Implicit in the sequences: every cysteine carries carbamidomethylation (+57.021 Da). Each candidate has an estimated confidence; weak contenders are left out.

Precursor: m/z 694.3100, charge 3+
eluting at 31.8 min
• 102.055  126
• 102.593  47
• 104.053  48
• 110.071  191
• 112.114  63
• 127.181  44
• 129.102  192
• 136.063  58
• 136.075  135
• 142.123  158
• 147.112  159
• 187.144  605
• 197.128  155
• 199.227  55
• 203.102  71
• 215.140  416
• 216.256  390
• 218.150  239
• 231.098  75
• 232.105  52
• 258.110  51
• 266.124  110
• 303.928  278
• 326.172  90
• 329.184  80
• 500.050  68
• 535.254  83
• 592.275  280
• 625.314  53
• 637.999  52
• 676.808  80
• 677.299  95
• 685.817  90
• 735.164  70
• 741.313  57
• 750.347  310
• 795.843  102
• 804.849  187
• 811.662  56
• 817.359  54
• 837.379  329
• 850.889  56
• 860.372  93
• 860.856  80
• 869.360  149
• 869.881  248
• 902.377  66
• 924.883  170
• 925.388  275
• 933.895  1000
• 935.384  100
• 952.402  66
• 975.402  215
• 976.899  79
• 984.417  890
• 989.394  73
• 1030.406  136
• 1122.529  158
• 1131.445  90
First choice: ITEEQREENDSGTGGMEAK
Confidence in the match: confident
Mods: none
Matched intensity: 68%
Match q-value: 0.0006
Observed mass: 2079.908 Da
Fragment annotation: 102.055: Imm-E | 104.053: Imm-M | 129.102: y1-H2O | 147.112: y1 | 187.144: a2 | 197.128: b2-H2O | 203.102: int(TE-CO) | 215.140: b2 | 218.150: y2 | 231.098: int(TE) | 258.110: int(EQ) | 326.172: b3-H2O | 329.184: y3-H2O | 535.254: y5 | 592.275: y6 | 750.347: y8 | 795.843: y15-H2O²⁺ | 804.849: y15²⁺ | 837.379: y9 | 860.372: y16-H2O²⁺ | 860.856: y16-NH3²⁺ | 869.360: y16²⁺ | 924.883: y17-H2O²⁺ | 925.388: y17-NH3²⁺ | 933.895: y17²⁺ | 935.384: y10-NH3 | 952.402: y10 | 975.402: y18-H2O²⁺ | 984.417: y18²⁺

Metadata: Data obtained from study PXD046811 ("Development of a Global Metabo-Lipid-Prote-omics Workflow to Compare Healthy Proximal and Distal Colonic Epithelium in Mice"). The sample was sourced from Mus musculus. The sample: genotype: wild type; health: healthy. Digestion was done with trypsin. MS/MS on Q Exactive HF-X, fragmentation by HCD.